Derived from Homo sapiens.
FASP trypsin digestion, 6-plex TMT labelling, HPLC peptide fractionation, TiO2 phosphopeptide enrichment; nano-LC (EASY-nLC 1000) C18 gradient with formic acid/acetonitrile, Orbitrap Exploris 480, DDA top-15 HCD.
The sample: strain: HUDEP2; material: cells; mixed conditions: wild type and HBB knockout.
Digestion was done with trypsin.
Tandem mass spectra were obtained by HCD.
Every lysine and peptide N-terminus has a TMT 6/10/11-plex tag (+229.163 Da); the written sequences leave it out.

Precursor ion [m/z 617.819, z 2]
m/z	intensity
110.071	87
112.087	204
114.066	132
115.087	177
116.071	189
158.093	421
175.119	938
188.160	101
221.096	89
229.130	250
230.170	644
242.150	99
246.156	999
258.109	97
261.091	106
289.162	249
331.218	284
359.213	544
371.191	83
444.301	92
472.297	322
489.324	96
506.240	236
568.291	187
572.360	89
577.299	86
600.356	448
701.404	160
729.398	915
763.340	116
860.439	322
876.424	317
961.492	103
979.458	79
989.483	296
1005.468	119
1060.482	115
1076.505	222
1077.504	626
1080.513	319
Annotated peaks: y1 = 175.119, y2 = 246.156, y4 = 506.240, y6 = 763.340, y7 = 876.424, b1 = 359.213, b2 = 472.297, b3 = 600.356, b4 = 729.398, b5 = 860.439, b6 = 989.483, y1-NH3 = 158.093, y2-NH3 = 229.130, a1 = 331.218, a2 = 444.301, a3 = 572.360, a4 = 701.404, a6 = 961.492, internal-LQ = 242.150, internal-QE = 258.109, internal-EM = 261.091, internal-LQE = 371.191, R-NH3 immonium = 112.087, cleaved tag = 230.170
Putative peptide: ELQEMEAR
Confidence in the match: 99%
PTMs: only the fixed ones | Elemental formula: C48[13C]4H88N13[15N]O18S | Calculated monoisotopic mass: 1233.6226 Da | Share of listed intensity explained: 74% | Bonds covered: 7 of 7 | Protein: DnaJ homolog subfamily C member 21 (DNAJC21, Q5F1R6) | Residues: 267-274 | Protein's organism: Homo sapiens